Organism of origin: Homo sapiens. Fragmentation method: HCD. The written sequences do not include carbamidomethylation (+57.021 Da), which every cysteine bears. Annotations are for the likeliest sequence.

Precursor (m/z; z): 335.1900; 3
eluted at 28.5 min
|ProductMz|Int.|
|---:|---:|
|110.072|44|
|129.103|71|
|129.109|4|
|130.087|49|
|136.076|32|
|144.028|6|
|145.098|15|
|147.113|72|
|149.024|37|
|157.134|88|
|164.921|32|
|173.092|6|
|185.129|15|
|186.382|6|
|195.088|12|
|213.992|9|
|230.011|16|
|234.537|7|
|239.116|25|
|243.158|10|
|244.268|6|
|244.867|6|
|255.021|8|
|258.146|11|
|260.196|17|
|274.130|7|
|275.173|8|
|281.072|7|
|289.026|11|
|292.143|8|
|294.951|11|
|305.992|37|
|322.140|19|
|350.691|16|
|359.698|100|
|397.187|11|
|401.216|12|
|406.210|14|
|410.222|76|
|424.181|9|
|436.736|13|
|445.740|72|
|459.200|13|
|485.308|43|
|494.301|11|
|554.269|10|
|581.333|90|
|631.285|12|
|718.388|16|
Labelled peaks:
110.072: imm. H
129.103: y1-18
130.087: y1-17
136.076: imm. Y
145.098: int. AT-28
147.113: y1
157.134: a2
173.092: int. AT
185.129: b2
239.116: int. TH
260.196: y2
322.140: int. SAY
350.691: y6-18^2+
359.698: y6^2+
401.216: y7-18^2+
410.222: y7^2+
436.736: y8-18^2+
445.740: y8^2+
459.200: int. HSAY
494.301: y4
581.333: y5
718.388: y6
Sequence: LATHSAYLK
Match probability: 0.99
Mass error: -1.7 ppm | Backbone bonds with an ion: 7 of 8 | Protein match: Grainyhead-like protein 2 homolog (GRHL2, Q6ISB3) | Protein positions: 197-205 | Taxon: Homo sapiens | Precursor neutral mass: 1002.548 Da